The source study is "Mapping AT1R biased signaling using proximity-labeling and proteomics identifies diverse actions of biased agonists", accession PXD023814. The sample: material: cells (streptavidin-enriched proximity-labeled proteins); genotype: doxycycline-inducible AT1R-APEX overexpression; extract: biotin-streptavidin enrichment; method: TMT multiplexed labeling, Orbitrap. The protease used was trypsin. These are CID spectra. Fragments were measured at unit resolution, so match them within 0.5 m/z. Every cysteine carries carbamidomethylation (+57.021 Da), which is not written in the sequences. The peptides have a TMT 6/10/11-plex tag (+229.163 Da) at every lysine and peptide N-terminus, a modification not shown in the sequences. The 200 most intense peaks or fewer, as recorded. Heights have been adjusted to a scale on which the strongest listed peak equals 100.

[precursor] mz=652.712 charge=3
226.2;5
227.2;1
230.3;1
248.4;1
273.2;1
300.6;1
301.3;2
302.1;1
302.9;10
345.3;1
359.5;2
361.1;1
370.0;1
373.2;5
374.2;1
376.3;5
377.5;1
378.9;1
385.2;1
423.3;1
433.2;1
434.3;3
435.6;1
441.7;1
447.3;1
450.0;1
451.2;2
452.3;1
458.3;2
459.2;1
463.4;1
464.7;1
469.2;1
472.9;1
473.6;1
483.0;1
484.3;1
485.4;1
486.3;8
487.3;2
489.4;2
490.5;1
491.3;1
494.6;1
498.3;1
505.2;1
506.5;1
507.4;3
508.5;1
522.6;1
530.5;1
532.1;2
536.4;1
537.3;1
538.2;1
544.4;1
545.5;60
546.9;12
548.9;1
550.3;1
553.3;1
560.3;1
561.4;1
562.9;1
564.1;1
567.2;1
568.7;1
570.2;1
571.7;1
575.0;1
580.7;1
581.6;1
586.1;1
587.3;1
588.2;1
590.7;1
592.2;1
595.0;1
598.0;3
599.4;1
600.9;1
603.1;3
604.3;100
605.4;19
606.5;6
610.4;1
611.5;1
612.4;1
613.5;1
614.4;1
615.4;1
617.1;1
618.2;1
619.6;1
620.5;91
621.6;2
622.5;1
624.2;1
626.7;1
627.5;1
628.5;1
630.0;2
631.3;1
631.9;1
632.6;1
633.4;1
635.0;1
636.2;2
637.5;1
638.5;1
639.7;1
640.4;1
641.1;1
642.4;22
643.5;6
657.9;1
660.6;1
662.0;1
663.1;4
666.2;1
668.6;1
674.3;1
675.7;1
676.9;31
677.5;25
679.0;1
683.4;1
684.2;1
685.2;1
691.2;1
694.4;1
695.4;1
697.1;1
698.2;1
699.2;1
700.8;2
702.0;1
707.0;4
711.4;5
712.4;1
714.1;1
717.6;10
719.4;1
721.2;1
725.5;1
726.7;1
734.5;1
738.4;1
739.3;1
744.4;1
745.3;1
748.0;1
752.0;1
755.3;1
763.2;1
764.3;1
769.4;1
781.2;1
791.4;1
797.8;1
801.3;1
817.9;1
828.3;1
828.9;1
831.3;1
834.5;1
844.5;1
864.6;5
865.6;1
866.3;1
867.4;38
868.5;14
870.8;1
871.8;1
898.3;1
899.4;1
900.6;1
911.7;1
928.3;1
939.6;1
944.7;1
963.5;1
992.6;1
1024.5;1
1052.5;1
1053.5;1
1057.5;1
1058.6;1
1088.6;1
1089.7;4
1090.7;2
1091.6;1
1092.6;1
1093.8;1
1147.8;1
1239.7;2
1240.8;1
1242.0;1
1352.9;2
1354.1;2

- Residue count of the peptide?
  13 residues.

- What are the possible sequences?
  APPFPQPQFIPMK
Match confidence: very high, 99%
Alternative assignments: none in contention

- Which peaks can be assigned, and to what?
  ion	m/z
y3++	302.9
y1	376.3
b6++	434.3
y2	507.4
y2 iso1	508.5
y7++	545.5
b8++	546.9
y3	604.3
y3 iso1	605.4
b9++	620.5
b4	642.4
b4 iso1	643.5
b10++	676.9
a5	711.4
y4	717.6
y5	864.6
y5 iso1	865.6
b6	867.4
b6 iso1	868.5
y7	1089.7
y7 iso1	1090.7
b10	1352.9
b10 iso1	1354.1

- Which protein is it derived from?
  Tyrosine-protein kinase transmembrane receptor ROR2 (ROR2, Q01974), residues 793 to 805.